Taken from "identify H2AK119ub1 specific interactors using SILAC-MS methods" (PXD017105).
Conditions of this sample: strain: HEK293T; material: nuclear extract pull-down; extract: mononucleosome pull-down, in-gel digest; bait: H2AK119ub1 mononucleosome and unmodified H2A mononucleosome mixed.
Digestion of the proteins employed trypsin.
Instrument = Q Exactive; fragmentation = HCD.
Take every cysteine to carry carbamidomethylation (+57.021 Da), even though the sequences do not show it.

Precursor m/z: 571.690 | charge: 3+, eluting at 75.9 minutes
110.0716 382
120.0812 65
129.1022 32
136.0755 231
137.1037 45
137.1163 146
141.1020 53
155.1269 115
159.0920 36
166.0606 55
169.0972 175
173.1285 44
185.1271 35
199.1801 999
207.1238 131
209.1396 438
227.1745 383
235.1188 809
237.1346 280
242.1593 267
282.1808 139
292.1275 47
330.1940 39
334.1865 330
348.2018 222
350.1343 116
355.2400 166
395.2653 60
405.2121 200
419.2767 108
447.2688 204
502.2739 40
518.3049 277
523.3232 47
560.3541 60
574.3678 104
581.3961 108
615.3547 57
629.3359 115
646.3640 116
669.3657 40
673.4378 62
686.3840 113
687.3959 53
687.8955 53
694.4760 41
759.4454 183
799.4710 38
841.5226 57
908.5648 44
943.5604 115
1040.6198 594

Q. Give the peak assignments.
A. 155.13 is y1, 242.16 is y2, 355.24 is y3, 518.30 is y4, 646.36 is y5, 759.45 is y6, 943.56 is y8, 1040.62 is y9, 687.40 is y12²⁺, 227.17 is b2, 574.37 is b5, 673.44 is b6, 841.52 is b8, 137.12 is y1-H2O, 629.34 is y5-NH3, 199.18 is a2, 141.10 is PA-CO internal, 169.10 is PA internal, 185.13 is AI internal, 207.12 is PH-CO internal, 209.14 is HV-CO internal, 235.12 is PH internal, 237.13 is HV internal, 282.18 is PAI internal, 292.13 is QY internal, 334.19 is PHV internal, 348.20 is LPH internal, 395.27 is PAIL internal, 405.21 is LQY internal, 447.27 is LPHV internal, 502.27 is PHVPA internal, 523.32 is PAILQ internal, 615.35 is PHVPAI internal, 686.38 is PAILQY internal, 110.07 is immonium H, 136.08 is immonium Y, 687.90 is y12²⁺ isotope

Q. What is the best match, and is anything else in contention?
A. LILPHVPAILQYLSK[Label:13C(6)15N(2)]
Probability correct: 0.99
Could also be: nothing close

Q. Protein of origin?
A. Small subunit processome component 20 homolog (UTP20, O75691), residues 1298 to 1312.

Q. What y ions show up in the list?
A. y1, y2, y3, y4, y5, y6, y8, y9 and y12.